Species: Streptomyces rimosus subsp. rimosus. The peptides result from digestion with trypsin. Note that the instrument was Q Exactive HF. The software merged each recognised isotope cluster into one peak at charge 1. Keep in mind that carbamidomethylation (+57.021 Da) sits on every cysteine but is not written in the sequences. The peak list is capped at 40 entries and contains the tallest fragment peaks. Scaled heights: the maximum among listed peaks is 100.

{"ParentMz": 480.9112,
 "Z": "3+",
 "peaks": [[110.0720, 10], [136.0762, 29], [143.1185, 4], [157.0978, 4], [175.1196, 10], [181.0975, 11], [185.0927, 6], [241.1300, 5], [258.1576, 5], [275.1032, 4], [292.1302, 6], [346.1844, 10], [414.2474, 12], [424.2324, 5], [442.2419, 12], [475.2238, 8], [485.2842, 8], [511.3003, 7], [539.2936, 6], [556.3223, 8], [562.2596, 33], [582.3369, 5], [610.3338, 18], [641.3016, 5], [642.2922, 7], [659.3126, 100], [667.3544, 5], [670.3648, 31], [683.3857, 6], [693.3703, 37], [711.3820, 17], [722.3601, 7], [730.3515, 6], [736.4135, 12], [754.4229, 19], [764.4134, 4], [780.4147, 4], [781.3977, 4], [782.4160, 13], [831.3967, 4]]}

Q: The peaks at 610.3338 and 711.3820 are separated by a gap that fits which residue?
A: The separation is 101.0482, consistent with threonine (T) at residue mass 101.0477.

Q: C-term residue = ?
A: R = arginine.

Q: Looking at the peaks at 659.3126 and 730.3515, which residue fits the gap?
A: Observed 71.0389, residue mass 71.0371, matched to alanine (A).

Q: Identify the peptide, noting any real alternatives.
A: TRPSPATAPSEGNR 99%

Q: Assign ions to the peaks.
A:
m/z 175.1196: y1
m/z 346.1844: y3
m/z 475.2238: y4
m/z 562.2596: y5
m/z 659.3126: y6
m/z 730.3515: y7
m/z 831.3967: y8
m/z 258.1576: b2
m/z 442.2419: b4
m/z 539.2936: b5
m/z 610.3338: b6
m/z 711.3820: b7
m/z 782.4160: b8
m/z 641.3016: y6-H2O
m/z 642.2922: y6-NH3
m/z 241.1300: b2-NH3
m/z 424.2324: b4-H2O
m/z 693.3703: b7-H2O
m/z 764.4134: b8-H2O
m/z 414.2474: a4
m/z 511.3003: a5
m/z 582.3369: a6
m/z 683.3857: a7
m/z 754.4229: a8
m/z 157.0978: int. PS-CO
m/z 185.0927: int. PS

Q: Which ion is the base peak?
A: The ion y6 accounts for m/z 659.3126: the last 6 residues (PSEGNR), charge 1+.

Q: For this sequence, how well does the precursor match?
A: By calculation the m/z is 480.9112, which means an error of 0.0 ppm.